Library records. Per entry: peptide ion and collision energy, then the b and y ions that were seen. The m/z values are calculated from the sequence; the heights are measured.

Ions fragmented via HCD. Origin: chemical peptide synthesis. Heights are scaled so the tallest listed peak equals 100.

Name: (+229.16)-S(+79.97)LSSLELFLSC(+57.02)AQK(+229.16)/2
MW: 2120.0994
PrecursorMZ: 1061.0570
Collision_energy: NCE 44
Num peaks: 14
376.276 100 y1+
397.169 38 b1+
504.334 40 y2+
510.253 3 b2+
575.371 38 y3+
684.317 3 b4+
735.402 27 y4+
822.434 50 y5+
926.443 14 b6+
935.518 20 y6+
1039.527 4 b7+
1082.587 15 y7+
1195.671 7 y8+
1324.713 3 y9+

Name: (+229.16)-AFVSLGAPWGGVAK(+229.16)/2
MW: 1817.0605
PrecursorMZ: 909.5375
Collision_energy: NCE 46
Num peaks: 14
301.207 100 b1+
376.276 26 y1+
447.313 22 y2+
448.276 78 b2+
546.381 5 y3+
547.344 34 b3+
603.403 5 y4+
634.376 33 b4+
660.424 12 y5+
747.460 8 b5+
804.482 18 b6+
846.503 3 y6+
875.519 4 b7+
943.556 6 y7+

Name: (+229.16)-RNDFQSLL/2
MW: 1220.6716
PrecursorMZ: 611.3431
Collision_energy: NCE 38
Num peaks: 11
132.102 11 y1+
245.186 13 y2+
381.708 15 b4++
386.271 4 b1+
445.738 60 b5++
489.254 100 b6++
545.796 23 b7++
615.341 30 b3+
762.410 9 b4+
890.468 16 b5+
977.500 18 b6+

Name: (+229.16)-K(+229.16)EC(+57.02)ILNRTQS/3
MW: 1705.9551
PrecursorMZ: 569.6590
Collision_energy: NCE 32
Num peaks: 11
106.050 25 y1+
294.218 25 b1++
358.739 75 b2++
438.754 75 b3++
495.296 100 b4++
551.838 100 b5++
605.300 25 y5+
608.860 50 b6++
686.910 25 b7++
718.384 50 y6+
991.499 25 y8+

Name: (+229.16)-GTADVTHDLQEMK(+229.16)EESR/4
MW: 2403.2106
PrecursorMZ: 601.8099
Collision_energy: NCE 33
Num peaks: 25
175.119 8 y1+
262.151 28 y2+
456.243 11 b7++
459.276 4 b3+
504.771 11 y6++
513.756 46 b8++
544.273 41 y11+++
569.292 10 y7++
570.298 11 b9++
574.303 84 b4+
577.956 14 y12+++
610.979 13 y13+++
629.001 6 b13+++
633.321 24 y8++
634.328 4 b10++
672.015 4 b14+++
673.372 33 b5+
689.864 55 y9++
698.849 4 b11++
715.030 12 b15+++
744.040 6 b16+++
747.377 100 y10++
774.419 37 b6+
815.906 45 y11++
866.430 16 y12++

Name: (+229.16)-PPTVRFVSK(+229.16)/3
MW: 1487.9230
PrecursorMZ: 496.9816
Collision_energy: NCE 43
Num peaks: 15
327.223 12 b1+
376.276 44 y1+
390.750 27 b5++
433.276 5 y5++
463.308 100 y2+
482.811 7 y6++
525.323 55 b3+
533.335 4 y7++
557.335 7 b8++
562.376 36 y3+
581.861 26 y8++
624.392 17 b4+
709.445 36 y4+
1113.662 4 b8+
1162.715 6 y8+

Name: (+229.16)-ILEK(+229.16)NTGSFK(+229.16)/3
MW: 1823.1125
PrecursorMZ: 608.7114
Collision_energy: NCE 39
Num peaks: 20
343.254 100 b1+
376.276 51 y1+
456.338 38 b2+
471.823 20 b4++
523.344 23 y2+
528.845 27 b5++
579.368 16 b6++
585.381 36 b3+
607.879 14 b7++
610.376 18 y3+
620.377 41 y7++
651.395 16 b8++
667.398 45 y4+
684.898 30 y8++
724.929 8 b9++
741.440 64 y9++
768.445 22 y5+
882.488 20 y6+
942.639 3 b4+
1056.682 3 b5+